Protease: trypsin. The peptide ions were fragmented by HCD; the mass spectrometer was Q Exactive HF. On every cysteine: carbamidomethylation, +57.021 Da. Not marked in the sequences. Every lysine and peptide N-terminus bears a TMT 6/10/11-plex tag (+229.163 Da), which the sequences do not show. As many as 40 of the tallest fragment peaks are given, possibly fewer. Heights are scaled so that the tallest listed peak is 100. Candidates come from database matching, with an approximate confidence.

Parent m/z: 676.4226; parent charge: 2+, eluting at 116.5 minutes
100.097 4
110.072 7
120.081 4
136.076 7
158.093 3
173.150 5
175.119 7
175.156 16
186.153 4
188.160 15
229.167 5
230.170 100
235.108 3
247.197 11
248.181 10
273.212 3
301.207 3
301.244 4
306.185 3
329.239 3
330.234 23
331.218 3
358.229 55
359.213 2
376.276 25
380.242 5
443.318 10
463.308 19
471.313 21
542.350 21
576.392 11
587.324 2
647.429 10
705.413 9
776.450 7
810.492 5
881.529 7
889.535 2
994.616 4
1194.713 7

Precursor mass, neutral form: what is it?
First m/z − 1.00728, then × 2: 1350.831 Da.

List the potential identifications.
  AQLYALSK (prob. 99%)

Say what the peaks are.
376.276 is y1+; 463.308 is y2+; 576.392 is y3+; 647.429 is y4+; 810.492 is y5+; 301.207 is b1+; 542.350 is b3+; 705.413 is b4+; 776.450 is b5+; 889.535 is b6+; 273.212 is a1+; 136.076 is imm Y; 230.170 is tag ion

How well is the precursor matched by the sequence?
By calculation the m/z is 676.4211, which means an error of +2.2 ppm.

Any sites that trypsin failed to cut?
The peptide contains none.

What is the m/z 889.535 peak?
m/z 889.535, ion b6+, the first 6 residues (AQLYAL), charge 1+.